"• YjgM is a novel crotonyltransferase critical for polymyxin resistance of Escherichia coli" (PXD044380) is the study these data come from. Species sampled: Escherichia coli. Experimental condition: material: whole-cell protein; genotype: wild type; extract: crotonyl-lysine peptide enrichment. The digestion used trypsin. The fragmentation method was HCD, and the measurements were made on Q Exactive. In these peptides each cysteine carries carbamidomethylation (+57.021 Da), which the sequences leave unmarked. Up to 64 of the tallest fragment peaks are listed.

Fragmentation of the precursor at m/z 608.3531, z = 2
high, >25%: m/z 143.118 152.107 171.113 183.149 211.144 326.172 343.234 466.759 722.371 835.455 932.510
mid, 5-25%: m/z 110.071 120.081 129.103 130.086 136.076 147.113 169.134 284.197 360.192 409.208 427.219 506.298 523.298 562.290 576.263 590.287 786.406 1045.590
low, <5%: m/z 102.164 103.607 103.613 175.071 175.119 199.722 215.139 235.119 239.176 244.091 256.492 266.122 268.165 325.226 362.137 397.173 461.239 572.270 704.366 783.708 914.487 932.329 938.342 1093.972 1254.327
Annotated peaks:
- y1 +K, 147.113
- y2 +K[+68.0262], 343.234
- y3 +Y, 506.298
- y5 +DT, 722.371
- y6 +I, 835.455
- y7 +P, 932.510
- y7^2+, 466.759
- y8 +L, 1045.590
- y8^2+, 523.298
- b2 +GI, 171.113
- b3 +L, 284.197
- y1-H2O, 129.103
- y1-NH3, 130.086
- y2-H2O, 325.226
- y5-H2O, 704.366
- y7-H2O, 914.487
- a2, 143.118
- int. LP-CO, 183.149
- int. LP, 211.144
- int. PID, 326.172
- int. YK[+68.0262], 360.192
- int. PIDT, 427.219
- int. TYK[+68.0262], 461.239
- int. DTYK[+68.0262], 576.263
- int. PIDTYK[+68.0262], 786.406
- immonium Y, 136.076
Possible sequences:
#1 GILPIDTYK[+68.0262]K (firm)
Modified residues: crotonylation on K9; Chemical formula: C58H94N12O16; Calculated monoisotopic mass: 1214.6911 Da; Intensity explained: 80%; Cleavages seen: 7 of 9; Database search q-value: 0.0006; Observed mass: 1214.692 Da; Residues whose order the peaks leave open: G1-I2, D6-T7